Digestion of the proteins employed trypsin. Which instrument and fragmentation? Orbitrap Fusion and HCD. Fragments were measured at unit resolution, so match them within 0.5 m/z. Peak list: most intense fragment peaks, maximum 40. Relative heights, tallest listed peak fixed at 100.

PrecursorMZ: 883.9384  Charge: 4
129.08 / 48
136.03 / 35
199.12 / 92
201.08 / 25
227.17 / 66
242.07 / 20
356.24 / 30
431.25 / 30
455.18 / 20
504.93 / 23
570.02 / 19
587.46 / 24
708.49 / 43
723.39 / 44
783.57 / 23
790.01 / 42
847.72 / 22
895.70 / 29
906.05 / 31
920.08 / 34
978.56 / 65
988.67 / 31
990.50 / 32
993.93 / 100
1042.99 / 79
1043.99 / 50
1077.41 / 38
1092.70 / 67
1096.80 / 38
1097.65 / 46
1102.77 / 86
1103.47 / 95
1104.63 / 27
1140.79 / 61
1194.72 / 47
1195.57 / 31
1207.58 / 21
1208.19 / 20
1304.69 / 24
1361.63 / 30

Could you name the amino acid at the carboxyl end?
Residue: lysine (K).

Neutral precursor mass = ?
The m/z less the proton mass (1.00728), all multiplied by 4, is 3531.724 Da.

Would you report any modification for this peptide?
No modification to report.

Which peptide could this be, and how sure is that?
ILEVDLKNGYGFVEFDDLRDADDAVYELNGK (very likely)

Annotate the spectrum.
199.12 is a2, 1042.99 is y18(2+), 1092.70 is y19(2+), 227.17 is b2, 1140.79 is y30(3+), 129.08 is y1-H2O, 1194.72 is y11 or y21(2+), 723.39 is y6, 136.03 is Y immonium, 988.67 is y26(3+), 1361.63 is y24(2+), 431.25 is y4, 356.24 is b3, 1304.69 is y23(2+), 783.57 is a7, 504.93 is y9(2+), 847.72 is y15(2+), 455.18 is b4

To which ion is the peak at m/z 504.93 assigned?
mz=504.93; ion=y9(2+); description=the last 9 residues (DAVYELNGK), charge 2+

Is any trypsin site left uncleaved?
The missed-cleavage count is 2, with no cut after K7 and R19.

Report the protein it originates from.
Serine/arginine-rich splicing factor 4 (Srsf4, Q8VE97), residues 28 to 58.